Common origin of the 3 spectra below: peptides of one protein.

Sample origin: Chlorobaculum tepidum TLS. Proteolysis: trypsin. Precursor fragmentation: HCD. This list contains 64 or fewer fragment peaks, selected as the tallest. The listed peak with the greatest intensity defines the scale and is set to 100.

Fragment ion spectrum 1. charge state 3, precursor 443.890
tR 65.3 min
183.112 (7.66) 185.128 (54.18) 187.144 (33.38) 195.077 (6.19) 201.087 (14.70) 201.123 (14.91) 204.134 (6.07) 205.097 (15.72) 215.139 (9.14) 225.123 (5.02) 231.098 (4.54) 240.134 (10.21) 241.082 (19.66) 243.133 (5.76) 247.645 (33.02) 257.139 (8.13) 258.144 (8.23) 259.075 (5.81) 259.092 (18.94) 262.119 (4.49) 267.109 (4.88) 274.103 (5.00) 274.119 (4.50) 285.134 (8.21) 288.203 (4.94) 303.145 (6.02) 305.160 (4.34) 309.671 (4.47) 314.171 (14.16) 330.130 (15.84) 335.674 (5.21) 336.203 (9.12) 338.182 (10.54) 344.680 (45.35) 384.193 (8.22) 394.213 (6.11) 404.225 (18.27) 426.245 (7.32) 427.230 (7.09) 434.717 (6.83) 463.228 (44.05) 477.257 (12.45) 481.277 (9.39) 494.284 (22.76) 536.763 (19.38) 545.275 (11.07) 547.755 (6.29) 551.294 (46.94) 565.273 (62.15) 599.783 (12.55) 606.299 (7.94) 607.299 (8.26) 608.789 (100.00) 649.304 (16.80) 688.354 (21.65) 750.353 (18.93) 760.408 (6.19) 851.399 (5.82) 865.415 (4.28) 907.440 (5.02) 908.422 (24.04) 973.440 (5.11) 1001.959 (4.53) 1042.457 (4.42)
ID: LSGFGTTGDYRR, high, 99%
Peak identities: b2-H2O at 183.112 | b2 at 201.123 | internal-GF at 205.097 | b3-H2O at 240.134 | y3 2+ at 247.645 | b3 at 258.144 | internal-GFG at 262.119 | internal-TGD at 274.103 | y4 2+ at 305.160 | y6 2+ at 384.193 | y7 2+ at 434.717 | y8 2+ at 463.228 | y3-NH3 at 477.257 | y3 at 494.284 | y9 2+ at 536.763 | b6-H2O at 545.275 | y10 2+ at 565.273 | y11-H2O 2+ at 599.783 | y11 2+ at 608.789 | y5-NH3 at 649.304 | y6-NH3 at 750.353 | y7-NH3 at 851.399 | y8-H2O at 907.440 | y8-NH3 at 908.422

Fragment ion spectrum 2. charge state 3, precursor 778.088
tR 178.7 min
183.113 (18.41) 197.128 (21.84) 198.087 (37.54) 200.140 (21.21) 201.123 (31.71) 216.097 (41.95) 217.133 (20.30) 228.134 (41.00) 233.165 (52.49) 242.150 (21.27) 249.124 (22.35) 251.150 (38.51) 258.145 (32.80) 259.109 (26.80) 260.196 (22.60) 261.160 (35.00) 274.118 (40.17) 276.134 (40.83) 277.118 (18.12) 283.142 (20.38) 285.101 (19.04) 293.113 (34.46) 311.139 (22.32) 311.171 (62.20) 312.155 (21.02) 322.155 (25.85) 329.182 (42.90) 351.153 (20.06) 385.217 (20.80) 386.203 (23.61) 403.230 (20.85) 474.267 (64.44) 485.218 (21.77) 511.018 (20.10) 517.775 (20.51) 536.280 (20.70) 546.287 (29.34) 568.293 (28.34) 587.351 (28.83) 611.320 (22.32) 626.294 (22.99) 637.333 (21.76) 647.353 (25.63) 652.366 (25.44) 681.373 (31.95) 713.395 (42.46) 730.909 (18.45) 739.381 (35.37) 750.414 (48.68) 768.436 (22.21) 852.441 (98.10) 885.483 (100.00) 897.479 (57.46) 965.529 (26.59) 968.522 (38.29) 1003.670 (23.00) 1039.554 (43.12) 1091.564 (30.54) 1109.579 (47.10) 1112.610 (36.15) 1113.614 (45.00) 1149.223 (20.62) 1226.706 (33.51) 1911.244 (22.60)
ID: M[Oxidation]HVAIIGGGISGIAAAFYLAQQK, high, 99%
Peak identities: internal-IGG at 228.134 | internal-GIA at 242.150 | y2-NH3 at 258.145 | b2 at 285.101 | internal-SGIA at 329.182 | y3-H2O at 385.217 | y3-NH3 at 386.203 | y3 at 403.230 | y4 at 474.267 | b11-H2O 2+ at 517.775 | b12-H2O 2+ at 546.287 | b5 at 568.293 | y5 at 587.351 | b14 2+ at 647.353 | b6 at 681.373 | y6 at 750.414 | b9 at 852.441 | y7 at 897.479 | b10 at 965.529 | y8 at 968.522 | y9 at 1039.554 | b12-H2O at 1091.564 | b12 at 1109.579

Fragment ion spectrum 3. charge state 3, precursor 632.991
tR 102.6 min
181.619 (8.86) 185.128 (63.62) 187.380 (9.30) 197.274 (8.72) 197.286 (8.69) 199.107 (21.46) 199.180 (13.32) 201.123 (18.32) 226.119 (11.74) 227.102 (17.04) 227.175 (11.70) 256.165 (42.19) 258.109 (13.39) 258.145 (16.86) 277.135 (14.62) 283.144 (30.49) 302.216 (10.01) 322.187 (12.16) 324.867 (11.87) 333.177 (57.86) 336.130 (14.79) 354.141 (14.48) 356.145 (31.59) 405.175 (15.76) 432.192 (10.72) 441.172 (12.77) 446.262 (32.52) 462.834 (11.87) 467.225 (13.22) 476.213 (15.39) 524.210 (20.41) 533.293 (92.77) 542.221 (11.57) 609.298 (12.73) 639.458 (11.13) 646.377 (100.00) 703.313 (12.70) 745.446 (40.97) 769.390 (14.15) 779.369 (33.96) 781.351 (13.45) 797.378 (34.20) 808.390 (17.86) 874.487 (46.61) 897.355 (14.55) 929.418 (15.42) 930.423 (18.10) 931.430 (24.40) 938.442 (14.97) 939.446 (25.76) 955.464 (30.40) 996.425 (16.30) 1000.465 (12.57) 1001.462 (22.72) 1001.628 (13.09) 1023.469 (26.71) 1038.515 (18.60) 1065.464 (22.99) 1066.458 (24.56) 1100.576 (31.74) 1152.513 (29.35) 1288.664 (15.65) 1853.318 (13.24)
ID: AAISEHSTPEEVISLGEK, high, 99%
Peak identities: internal-AI at 185.128 | internal-TP at 199.107 | internal-IS at 201.123 | internal-PE at 227.102 | b3 at 256.165 | y2-H2O at 258.145 | y3 at 333.177 | internal-SEH-H2O at 336.130 | internal-SEH at 354.141 | internal-PEE at 356.145 | internal-SEHS at 441.172 | y4 at 446.262 | internal-ISEH at 467.225 | y5 at 533.293 | b6 at 609.298 | y6 at 646.377 | y7 at 745.446 | b8-H2O at 779.369 | b8 at 797.378 | y8 at 874.487 | b10 at 1023.469 | y10 at 1100.576 | b11 at 1152.513 | y12 at 1288.664

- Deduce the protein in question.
  Amine oxidase domain-containing protein (CT1357, Q8KCQ6).

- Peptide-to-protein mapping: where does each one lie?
  MHVAIIGGGISGIAAAFYLAQQK (1-23), AAISEHSTPEEVISLGEK (340-357), LSGFGTTGDYRR (403-414).

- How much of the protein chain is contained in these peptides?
  In residues: 53 of 437, or 12%.